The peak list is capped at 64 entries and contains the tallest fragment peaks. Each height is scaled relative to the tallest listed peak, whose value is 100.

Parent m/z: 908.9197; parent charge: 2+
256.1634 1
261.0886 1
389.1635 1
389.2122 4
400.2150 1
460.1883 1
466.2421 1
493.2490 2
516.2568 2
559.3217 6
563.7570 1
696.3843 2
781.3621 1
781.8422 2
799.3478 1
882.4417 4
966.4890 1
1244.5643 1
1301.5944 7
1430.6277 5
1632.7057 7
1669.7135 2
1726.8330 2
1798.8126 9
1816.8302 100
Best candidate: AIAMEGTC(+57.02)TGEHGIGQGK
Posterior probability: 99%
Elemental formula: C73H121N23O27S2
Monoisotopic mass: 1815.8244 Da
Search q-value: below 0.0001
Protein: D-lactate dehydrogenase (cytochrome) (BruAb1_1405, Q57C99)
Protein positions: 416-433
Organism: Brucella abortus
Observed mass: 1815.825 Da
Order taken from the database: A1-I2, T7-T9, G10-E11, G13-I14, G15-K18
Ion assignments: 256.1634 (b3); 389.2122 (y4); 516.2568 (b5); 559.3217 (y6); 563.7570 (y11-NH3++); 696.3843 (y7); 882.4417 (y9); 1244.5643 (y12); 1301.5944 (y13); 1430.6277 (y14); 1632.7057 (y16); 1816.8302 (precursor)

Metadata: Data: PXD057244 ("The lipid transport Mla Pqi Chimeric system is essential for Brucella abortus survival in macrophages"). Origin (species): Brucella abortus. Sample details: material: cell lysate; extract: Strep-tag affinity pull-down of MpcA (MagStrep XT beads). For digestion, trypsin was used. Acquisition was done on timsTOF Pro.